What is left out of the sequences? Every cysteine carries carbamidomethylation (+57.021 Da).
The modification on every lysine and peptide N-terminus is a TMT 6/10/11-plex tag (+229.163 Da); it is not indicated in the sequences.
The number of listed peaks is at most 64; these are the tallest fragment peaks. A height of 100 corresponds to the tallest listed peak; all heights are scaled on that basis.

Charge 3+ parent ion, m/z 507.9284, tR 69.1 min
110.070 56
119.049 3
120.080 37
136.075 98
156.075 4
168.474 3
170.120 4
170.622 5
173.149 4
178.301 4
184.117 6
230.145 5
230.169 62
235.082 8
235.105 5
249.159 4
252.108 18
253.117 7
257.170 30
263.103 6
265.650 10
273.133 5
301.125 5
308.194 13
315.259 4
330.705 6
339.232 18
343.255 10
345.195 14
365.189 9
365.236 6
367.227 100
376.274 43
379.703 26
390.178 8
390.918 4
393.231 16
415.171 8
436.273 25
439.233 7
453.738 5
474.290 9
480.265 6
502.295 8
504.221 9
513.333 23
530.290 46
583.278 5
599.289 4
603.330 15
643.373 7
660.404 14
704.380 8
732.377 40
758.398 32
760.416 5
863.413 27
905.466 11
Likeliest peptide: HYLDFINHYA
Match confidence: 99%
Other candidates: none close
Mods: only the fixed ones
Elemental formula: C70[13C]4H101N16[15N]O18
Monoisotopic mass: 1520.7615 Da
Intensity explained: 61%
Precursor neutral mass: 1520.763 Da
Specificity: one end was not made by the enzyme
Order not shown by the fragments: Y9-A10
Ions assigned: b1 (367.23) | Y immonium (136.08) | intact tag (230.17) | H immonium (110.07) | b2 (530.29) | F immonium (120.08) | b4 (758.40) | b4(2+) (379.70) | int NH (252.11) | a1 (339.23) | b5 (905.47) | b2(2+) (265.65) | int INH (365.19) | y4 (504.22) | y3 (390.18) | int NHY (415.17) | a2 (502.30) | b3 (643.37) | y2 (253.12) | b1(2+) (184.12) | int DF (263.10) | y2-18 (235.11) | int HY-28 (273.13) | int HY (301.13)

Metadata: The study covers Homo sapiens and Mus musculus. The sample: method: TMT isobaric labelling, high pH reversed-phase fractionation, nanoLC-MS/MS DDA; fraction: fraction 3. The digesting enzyme was trypsin. The data were collected using HCD fragmentation.